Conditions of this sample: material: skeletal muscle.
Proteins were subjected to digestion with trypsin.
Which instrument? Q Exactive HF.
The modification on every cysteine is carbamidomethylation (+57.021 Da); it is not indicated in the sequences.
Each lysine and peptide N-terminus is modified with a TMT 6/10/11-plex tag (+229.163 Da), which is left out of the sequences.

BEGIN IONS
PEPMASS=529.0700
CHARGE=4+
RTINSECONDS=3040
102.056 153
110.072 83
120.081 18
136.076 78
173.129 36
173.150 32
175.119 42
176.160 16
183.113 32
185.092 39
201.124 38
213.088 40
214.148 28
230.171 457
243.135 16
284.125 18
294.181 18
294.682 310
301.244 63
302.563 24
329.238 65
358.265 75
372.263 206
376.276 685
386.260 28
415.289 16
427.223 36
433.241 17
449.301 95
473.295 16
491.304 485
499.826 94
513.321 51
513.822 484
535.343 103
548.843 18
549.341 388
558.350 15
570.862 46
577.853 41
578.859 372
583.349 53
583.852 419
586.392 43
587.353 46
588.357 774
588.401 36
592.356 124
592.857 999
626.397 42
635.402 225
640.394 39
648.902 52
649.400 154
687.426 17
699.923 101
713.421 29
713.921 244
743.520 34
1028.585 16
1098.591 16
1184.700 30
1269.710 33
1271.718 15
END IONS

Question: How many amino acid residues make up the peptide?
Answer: A total of 14 residues.

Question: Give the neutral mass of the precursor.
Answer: Computed: 2112.251 Da. Method: (m/z − 1.00728) × 4.

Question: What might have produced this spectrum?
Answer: VGKPGEASIEVPDK, probability 0.99

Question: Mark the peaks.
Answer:
376.276  y1
491.304  y2
588.357  y3
294.682  y3++
687.426  y4
329.238  b1
386.260  b2
743.520  b3
372.263  b3++
449.301  b5++
513.822  b6++
549.341  b7++
1184.700  b8
592.857  b8++
649.400  b9++
713.921  b10++
473.295  y2-H2O
583.852  b8-H2O++
640.394  b9-H2O++
301.244  a1
358.265  a2
173.129  internal SI-CO
183.113  internal SI-H2O
185.092  internal PD-CO
201.124  internal SI
213.088  internal PD
243.135  internal IE
284.125  internal PGE
415.289  internal GK
102.056  imm. E
230.171  tag ion

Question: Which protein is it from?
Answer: Periaxin (Prx, O55103), residues 764 to 777.

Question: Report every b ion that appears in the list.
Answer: b1, b2, b3, b5, b6, b7, b8, b9 and b10.

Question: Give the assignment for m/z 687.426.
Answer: Peak at m/z 687.426, assigned y4: the last 4 residues (VPDK), charge 1+.